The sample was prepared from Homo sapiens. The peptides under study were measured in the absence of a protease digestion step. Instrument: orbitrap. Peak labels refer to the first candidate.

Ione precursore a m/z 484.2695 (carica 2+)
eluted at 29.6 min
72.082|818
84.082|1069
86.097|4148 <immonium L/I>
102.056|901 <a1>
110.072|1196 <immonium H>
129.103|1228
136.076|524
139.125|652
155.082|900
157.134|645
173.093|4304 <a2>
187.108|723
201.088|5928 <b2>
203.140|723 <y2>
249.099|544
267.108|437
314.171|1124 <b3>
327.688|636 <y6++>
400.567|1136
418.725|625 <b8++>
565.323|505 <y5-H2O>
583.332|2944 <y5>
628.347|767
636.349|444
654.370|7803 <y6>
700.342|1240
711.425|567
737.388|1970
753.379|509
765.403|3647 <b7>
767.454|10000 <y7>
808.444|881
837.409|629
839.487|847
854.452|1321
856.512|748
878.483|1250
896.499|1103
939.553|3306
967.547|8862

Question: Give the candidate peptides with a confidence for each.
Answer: EAIASHRAL 0.90; alternatively AEIASHRAL 0.05